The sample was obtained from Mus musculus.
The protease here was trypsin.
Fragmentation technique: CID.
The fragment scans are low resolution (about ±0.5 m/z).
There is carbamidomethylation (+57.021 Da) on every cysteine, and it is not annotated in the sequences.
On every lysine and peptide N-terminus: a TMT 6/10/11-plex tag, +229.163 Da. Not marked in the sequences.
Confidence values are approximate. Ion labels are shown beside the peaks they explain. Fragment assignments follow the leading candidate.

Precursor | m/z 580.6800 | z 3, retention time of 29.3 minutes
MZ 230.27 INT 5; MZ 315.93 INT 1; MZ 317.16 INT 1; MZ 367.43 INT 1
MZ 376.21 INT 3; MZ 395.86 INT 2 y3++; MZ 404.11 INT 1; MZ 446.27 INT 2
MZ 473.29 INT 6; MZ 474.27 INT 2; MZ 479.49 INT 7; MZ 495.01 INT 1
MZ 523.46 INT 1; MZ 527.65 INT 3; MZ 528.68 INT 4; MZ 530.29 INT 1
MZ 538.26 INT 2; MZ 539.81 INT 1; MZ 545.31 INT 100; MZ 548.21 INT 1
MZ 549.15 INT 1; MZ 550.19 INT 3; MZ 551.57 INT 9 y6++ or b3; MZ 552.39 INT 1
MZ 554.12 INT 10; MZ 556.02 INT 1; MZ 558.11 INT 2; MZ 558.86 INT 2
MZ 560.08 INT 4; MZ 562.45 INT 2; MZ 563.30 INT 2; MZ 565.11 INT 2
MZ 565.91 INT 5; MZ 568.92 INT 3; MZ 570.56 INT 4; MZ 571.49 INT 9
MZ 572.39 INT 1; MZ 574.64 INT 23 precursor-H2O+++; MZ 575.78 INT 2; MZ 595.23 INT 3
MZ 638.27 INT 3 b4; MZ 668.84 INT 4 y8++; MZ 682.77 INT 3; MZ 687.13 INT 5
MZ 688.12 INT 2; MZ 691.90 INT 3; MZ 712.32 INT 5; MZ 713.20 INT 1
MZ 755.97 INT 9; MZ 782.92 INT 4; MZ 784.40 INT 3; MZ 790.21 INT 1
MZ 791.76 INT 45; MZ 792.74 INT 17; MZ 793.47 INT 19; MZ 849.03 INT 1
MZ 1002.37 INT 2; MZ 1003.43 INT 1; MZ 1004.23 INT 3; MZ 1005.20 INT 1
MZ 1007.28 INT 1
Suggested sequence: SSFSPNTGKK
Chance of being right: 0.90
Modifications: only the fixed ones
Formula: C69[13C]12H133N16[15N]3O22
Precursor error: -0.3 ppm
Bond coverage: 3 of 9
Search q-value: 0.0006
Cleavage: one end was not made by the enzyme